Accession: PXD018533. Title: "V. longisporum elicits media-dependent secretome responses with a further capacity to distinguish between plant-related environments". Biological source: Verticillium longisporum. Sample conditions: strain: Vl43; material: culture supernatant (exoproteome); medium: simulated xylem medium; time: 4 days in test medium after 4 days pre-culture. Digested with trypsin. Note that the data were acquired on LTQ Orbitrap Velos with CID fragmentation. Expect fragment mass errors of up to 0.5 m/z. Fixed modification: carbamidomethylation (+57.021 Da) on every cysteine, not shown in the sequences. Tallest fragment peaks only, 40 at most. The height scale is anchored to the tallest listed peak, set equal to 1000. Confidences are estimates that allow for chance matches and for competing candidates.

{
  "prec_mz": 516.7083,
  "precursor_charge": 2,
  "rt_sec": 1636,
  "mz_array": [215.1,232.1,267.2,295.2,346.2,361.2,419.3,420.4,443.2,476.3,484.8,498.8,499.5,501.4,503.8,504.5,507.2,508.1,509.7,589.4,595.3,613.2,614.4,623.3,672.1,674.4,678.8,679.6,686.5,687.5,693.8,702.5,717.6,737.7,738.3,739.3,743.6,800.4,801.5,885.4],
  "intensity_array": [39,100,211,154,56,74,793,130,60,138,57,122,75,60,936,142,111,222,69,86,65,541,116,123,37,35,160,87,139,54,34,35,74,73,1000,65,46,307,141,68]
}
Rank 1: FFDDM[Oxidation]EGR
Confidence: very strong
Modifications: oxidation on M5; Formula: C44H61N11O16S; Calculated monoisotopic mass: 1031.4018 Da; Error: +0.2 ppm; Bond coverage: 5 of 7; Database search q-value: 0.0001; Neutral mass: 1031.402 Da
Assigned peaks: 215.1 y2-NH3; 232.1 y2; 267.2 a2; 295.2 b2; 361.2 y3; 443.2 y7++; 507.2 b4-H2O; 623.3 y5; 738.3 y6; 739.3 y6 isotope; 885.4 y7